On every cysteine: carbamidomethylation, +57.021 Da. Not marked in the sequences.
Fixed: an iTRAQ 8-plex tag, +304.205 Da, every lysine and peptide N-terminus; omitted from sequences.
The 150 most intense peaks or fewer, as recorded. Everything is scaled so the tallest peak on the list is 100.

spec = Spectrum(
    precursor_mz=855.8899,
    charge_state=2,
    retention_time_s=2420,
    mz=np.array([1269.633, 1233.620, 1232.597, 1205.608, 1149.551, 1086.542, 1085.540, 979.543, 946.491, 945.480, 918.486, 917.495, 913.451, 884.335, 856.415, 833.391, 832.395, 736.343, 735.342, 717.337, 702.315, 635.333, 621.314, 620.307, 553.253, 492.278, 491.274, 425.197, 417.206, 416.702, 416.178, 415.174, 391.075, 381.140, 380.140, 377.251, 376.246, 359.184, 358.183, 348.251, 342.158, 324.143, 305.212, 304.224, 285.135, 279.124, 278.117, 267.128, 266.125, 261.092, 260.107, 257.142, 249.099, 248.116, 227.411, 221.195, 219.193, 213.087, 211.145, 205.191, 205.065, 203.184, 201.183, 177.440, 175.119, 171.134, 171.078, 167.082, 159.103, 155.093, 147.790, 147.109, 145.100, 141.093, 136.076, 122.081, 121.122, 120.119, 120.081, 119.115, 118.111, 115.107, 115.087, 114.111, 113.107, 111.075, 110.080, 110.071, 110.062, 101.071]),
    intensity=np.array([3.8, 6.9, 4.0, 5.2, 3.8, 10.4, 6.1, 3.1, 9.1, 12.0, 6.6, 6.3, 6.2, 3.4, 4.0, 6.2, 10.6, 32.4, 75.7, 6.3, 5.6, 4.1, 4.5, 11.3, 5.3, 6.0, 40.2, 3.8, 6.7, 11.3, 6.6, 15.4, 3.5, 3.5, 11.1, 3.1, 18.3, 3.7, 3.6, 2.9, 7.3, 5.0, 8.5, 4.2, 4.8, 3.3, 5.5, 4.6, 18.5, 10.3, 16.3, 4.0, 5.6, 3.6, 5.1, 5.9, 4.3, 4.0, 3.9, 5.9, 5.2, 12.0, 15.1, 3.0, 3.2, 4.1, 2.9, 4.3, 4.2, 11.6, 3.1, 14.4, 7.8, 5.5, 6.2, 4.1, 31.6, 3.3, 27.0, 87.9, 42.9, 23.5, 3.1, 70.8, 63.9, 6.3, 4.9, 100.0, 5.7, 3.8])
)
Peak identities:
m/z 278.117: y2 +QM
m/z 415.174: y3 +H
m/z 376.246: b1 +A
m/z 491.274: b2 +D
m/z 620.307: b3 +E
m/z 735.342: b4 +D
m/z 832.395: b5 +P
m/z 945.480: b6 +I
m/z 1149.551: b8 +M(ox)G
m/z 717.337: b10++ +FH
m/z 260.107: y2-H2O
m/z 261.092: y2-NH3
m/z 1085.540: b8-CH4SO
m/z 348.251: a1
m/z 205.065: M(ox)G internal
m/z 211.145: PI internal
m/z 213.087: DP internal
m/z 266.125: HQ internal
m/z 285.135: FH internal
m/z 101.071: imm Q
m/z 110.071: imm H
m/z 305.212: intact tag
m/z 113.107: reporter
m/z 114.111: reporter
m/z 115.107: reporter
m/z 118.111: reporter
m/z 119.115: reporter
m/z 120.119: reporter
m/z 121.122: reporter
m/z 111.075: imm H 13C
m/z 267.128: HQ internal 13C
m/z 377.251: b1 13C
m/z 416.178: y3 13C
m/z 492.278: b2 13C
m/z 621.314: b3 13C
m/z 736.343: b4 13C
m/z 833.391: b5 13C
m/z 946.491: b6 13C
Putative peptide: ADEDPIM(ox)GFHQM (prob. 0.99)
PTMs: oxidation on M7 | Matched intensity: 71% | Backbone bonds with an ion: 9 of 11 | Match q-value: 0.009 | Source protein: Nuclear transport factor 2 (NUTF2, A0A452G0Y9) | Protein positions: 91-102 | Organism: Capra hircus | Observed mass: 1709.765 Da | Peptide ends: one end was not made by the enzyme | Residues the ladder does not order: M7-G8, Q11-M12

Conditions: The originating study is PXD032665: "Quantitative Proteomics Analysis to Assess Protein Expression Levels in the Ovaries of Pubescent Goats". The biological source of the sample is Capra hircus. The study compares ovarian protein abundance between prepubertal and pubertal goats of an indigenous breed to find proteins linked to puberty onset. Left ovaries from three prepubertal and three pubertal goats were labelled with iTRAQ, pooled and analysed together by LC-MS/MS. Conditions of this sample: strain: Anhui white goat; material: ovary; itraq mix: prepubertal and pubertal ovaries. For digestion, trypsin was used. Data acquired on Q Exactive HF.